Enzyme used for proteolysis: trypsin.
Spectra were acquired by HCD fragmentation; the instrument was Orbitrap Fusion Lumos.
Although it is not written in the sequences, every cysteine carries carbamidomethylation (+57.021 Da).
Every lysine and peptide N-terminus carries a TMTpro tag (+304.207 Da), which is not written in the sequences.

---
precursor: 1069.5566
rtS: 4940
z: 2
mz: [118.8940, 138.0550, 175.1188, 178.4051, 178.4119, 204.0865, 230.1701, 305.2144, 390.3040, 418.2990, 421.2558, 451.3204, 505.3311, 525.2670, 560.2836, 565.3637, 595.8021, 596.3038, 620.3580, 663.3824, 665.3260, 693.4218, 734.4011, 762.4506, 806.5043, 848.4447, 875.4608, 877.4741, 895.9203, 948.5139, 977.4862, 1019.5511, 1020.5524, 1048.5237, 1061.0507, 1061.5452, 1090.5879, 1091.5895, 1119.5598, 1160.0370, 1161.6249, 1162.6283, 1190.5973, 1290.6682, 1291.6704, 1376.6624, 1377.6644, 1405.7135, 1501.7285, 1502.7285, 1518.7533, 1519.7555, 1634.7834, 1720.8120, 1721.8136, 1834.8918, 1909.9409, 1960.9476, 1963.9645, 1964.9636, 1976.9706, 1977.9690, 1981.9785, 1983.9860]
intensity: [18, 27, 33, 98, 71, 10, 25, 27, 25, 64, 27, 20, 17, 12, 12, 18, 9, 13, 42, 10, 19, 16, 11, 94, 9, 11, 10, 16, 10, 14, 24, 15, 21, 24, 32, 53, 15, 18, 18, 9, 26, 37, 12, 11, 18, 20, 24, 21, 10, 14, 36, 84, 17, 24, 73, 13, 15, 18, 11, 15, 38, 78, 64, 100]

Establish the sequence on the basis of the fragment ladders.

The neutral mass calculated from the precursor m/z 1069.5566 and charge 2+ is 2137.099 Da.

y series, reading in from the C-terminus, initial value water plus a proton (19.018):
y1 175.1188: +156.1010 = R
y3 421.2558: +246.1370 = possibly F + V (order not shown)
y5 663.3824: +242.1266 = possibly E + L/I (order not shown)
y6 762.4506: +99.0682 = V
y7 877.4741: +115.0235 = D
y8 948.5139: +71.0398 = A
y9 1019.5511: +71.0372 = A
y10 1090.5879: +71.0368 = A
y11 1161.6249: +71.0370 = A
y12 1290.6682: +129.0433 = E
y14 1518.7533: +228.0851 = possibly M + P, or N + N (order not shown)
y16 1720.8120: +202.0587 = possibly A + M, or D + S (order not shown)
MH+ minus the last y ion: 417.29 = L/I with the terminal +304.21

b series, reading in from the N-terminus, initial value a proton (1.007):
b1 418.2990: +417.2917 = L/I with the terminal +304.21
b2 505.3311: +87.0321 = S
b3 620.3580: +115.0269 = D
b4 734.4011: +114.0431 = N
b5 848.4447: +114.0436 = N
b6 977.4862: +129.0415 = E
b7 1048.5237: +71.0375 = A
b8 1119.5598: +71.0361 = A
b9 1190.5973: +71.0375 = A
b(n) 1376.6624: +186.0651 = possibly W, or A + D, or E + G (order not shown)

These steps get as far as LSDNNEAAAADV(242.1266 Da)(246.1370 Da)R, leaving the gaps open. Read L as L or I.

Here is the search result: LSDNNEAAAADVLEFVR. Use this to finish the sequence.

Gap 242.1266 -> LE (242.127)
Gap 246.1370 -> FV (246.137)
Calculated mass 2137.098 Da; observed 2137.099 Da.

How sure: confident
Assigned peaks: 175.1188: y1, 305.2144: whole tag, 390.3040: a1, 418.2990: b1, 421.2558: y3, 505.3311: b2, 620.3580: b3, 663.3824: y5, 734.4011: b4, 762.4506: y6, 848.4447: b5, 877.4741: y7, 948.5139: y8, 977.4862: b6, 1019.5511: y9, 1048.5237: b7, 1061.0507: precursor-NH3^2, 1061.5452: precursor-NH3^2 13C, 1090.5879: y10, 1091.5895: y10 13C, 1119.5598: b8, 1161.6249: y11, 1162.6283: y11 13C, 1190.5973: b9, 1290.6682: y12, 1376.6624: b11, 1377.6644: b11 13C, 1501.7285: y14-NH3, 1502.7285: y14-NH3 13C, 1518.7533: y14, 1720.8120: y16